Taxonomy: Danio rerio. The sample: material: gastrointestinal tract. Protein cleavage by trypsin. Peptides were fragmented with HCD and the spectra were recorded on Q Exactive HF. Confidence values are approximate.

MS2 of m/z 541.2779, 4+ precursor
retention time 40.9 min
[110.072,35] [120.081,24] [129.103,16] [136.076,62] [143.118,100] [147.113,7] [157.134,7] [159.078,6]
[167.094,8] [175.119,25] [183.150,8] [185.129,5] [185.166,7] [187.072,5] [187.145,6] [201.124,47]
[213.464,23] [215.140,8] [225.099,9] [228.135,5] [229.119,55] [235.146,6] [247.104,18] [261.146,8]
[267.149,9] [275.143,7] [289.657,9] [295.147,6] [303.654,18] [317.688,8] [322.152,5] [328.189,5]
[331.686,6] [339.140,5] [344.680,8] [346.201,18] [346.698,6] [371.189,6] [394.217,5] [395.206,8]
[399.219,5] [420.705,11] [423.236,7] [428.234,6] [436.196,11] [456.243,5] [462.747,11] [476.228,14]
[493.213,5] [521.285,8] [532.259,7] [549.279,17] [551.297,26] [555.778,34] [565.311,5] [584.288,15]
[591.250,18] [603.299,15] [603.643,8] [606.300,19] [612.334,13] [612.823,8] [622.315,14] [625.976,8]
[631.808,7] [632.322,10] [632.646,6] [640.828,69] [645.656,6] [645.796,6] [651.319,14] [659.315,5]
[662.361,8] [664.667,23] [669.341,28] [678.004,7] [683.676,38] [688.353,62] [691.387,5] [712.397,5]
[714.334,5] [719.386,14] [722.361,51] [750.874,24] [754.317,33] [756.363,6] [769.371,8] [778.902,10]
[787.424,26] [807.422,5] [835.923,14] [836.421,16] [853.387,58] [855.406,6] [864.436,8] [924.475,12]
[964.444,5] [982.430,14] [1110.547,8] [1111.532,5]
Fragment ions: y1 +R at 175.119, y3 +TF at 423.236, y4 +Q at 551.297, y5 +H at 688.353, y5++ at 344.680, y6 +V at 787.424, y6++ at 394.217, y7 +H at 924.475, y7++ at 462.747, y8 +E[Carbamidomethyl] at 1110.547, y8++ at 555.778, y9++ +G at 584.288, y10++ +L at 640.828, y11++ +G at 669.341, y12++ +Y at 750.874, y13++ +I at 807.422, y14++ +N at 864.436, y15+++ +H at 622.315, y16+++ +S at 651.319, y17+++ +P at 683.676, b5 at 549.279, b5++ at 275.143, b6 +I at 662.361, b6++ at 331.686, y4-H2O++ at 267.149, y10-NH3++ at 632.322, b5-NH3 at 532.259, a2 at 183.150, a5 at 521.285, int. SH at 225.099, int. NI at 228.135, int. PSH at 322.152, int. SHN at 339.140, int. PSHN at 436.196, H immonium at 110.072, F immonium at 120.081, Y immonium at 136.076
Best hit: LPSHNIYGLGE[Carbamidomethyl]HVHQTFR (55%); or LPSH[Carbamidomethyl]NIYGLGEHVHQTFR (20%); or LPSHNIYGLGEH[Carbamidomethyl]VHQTFR (5%); or anything else (20%)
Species: Danio rerio; Precursor neutral mass: 2161.082 Da